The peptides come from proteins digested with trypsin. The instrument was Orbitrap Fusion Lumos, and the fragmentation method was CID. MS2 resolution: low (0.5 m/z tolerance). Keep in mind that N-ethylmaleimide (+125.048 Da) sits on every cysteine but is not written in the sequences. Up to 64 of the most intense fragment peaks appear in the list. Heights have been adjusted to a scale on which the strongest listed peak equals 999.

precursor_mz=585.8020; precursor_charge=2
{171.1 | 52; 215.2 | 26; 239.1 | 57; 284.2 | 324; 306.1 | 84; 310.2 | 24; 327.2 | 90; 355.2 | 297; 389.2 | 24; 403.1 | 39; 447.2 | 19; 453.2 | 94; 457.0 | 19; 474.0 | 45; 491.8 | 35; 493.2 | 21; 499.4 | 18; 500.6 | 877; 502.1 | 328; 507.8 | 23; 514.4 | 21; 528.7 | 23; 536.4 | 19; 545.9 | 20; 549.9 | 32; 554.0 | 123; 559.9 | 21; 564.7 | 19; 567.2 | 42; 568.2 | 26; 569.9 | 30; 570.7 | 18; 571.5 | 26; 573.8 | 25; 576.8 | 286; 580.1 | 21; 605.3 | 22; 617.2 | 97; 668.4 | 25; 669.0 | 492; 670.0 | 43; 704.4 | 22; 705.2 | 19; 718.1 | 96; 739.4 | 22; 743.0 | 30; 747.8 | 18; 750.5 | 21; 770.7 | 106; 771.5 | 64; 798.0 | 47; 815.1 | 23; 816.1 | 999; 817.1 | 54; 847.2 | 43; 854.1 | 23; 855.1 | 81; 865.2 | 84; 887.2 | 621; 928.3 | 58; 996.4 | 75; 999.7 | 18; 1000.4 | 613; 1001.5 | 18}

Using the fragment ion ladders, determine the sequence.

The precursor at m/z 585.8020, charge 2+, has a neutral mass of 1169.589 Da.

y series, reading in from the C-terminus, initial value water plus a proton (19.018):
y2 306.1: +287.1 = perhaps M + R, or T + W (order unknown)
y3 453.2: +147.1 = F
y4 554.0: +100.8 = T
y5 669.0: +115.0 = D
y6 816.1: +147.1 = F
y7 887.2: +71.1 = A
y8 1000.4: +113.2 = L/I
Delta (MH+ - last y): 170.2 = perhaps A + V, or G + L/I (order unknown)

From the N-terminus, the b series, with one proton (1.007) as its origin:
b2 171.1: +170.1 = perhaps A + V, or G + L/I (order unknown)
b3 284.2: +113.1 = L/I
b4 355.2: +71.0 = A
b5 502.1: +146.9 = F
b6 617.2: +115.1 = D
b7 718.1: +100.9 = T
b8 865.2: +147.1 = F
b9 996.4: +131.2 = M
Remaining mass between the last b ion and MH+ - H2O: 156.2 = R

Sequence with mass gaps: <gap 170.1>LAFDTFMR. L is written for L/I.

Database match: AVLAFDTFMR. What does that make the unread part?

170.1 Da is AV, whose residues add up to 170.106.
The peptide's calculated mass is 1169.590 Da.

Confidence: 0.99
Peak identities: 306.1 -> y2 | 453.2 -> y3 | 554.0 -> y4 | 669.0 -> y5 | 816.1 -> y6 | 887.2 -> y7 | 1000.4 -> y8 | 500.6 -> y8(2+) | 171.1 -> b2 | 284.2 -> b3 | 355.2 -> b4 | 502.1 -> b5 | 617.2 -> b6 | 718.1 -> b7 | 865.2 -> b8 | 996.4 -> b9 | 847.2 -> b8-H2O | 327.2 -> a4 | 576.8 -> precursor-H2O(2+) | 670.0 -> y5 isotope | 817.1 -> y6 isotope | 1001.5 -> y8 isotope